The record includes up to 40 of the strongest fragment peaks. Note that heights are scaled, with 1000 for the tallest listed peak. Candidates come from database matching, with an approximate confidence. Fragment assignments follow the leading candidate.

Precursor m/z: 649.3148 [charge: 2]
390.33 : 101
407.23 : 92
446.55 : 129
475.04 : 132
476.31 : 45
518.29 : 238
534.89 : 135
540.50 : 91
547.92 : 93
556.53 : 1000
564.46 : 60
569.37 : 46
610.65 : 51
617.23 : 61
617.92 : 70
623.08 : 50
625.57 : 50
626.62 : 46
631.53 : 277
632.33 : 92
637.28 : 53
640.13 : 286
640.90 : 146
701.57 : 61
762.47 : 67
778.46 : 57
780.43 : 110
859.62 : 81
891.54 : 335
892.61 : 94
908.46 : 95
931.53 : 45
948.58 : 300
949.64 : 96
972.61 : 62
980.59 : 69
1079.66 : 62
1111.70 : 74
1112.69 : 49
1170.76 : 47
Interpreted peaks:
556.53	y_9^2
891.54	y_7
948.58	y_8
640.13	prec-H2O^2
631.53	y_5
518.29	y_4
475.04	y_8^2
446.55	y_7^2
780.43	b_7
390.33	y_3
949.64	y_8 iso1
908.46	b_8
892.61	y_7 iso1
407.23	b_4
632.33	y_5 iso1
1111.70	y_9
762.47	b_7-H2O
1112.69	y_9 iso1
931.53	y_8-NH3
476.31	a_5
Suggested sequence: GEYGPYIQSQR
Certainty: very high, 98%
Lower-ranked matches: none found
Formula: C57H84N16O19 | Precursor error: +4.0 ppm | Share of listed intensity explained: 72% | Bond coverage: 6 of 10 | Neutral mass: 1296.615 Da

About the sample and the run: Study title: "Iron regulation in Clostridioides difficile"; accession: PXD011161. Species of origin: Clostridioides difficile 050-P50-2011. The sample: material: cells (cytoplasmic proteome); genotype: wild type; treatment: high iron; dose: 15 µM iron; time: exponential growth phase; medium: Clostridium difficile minimal medium (CDMM). The digestion used trypsin. Measured on LTQ Orbitrap Elite (CID). Fragments were measured at unit resolution, so match them within 0.5 m/z.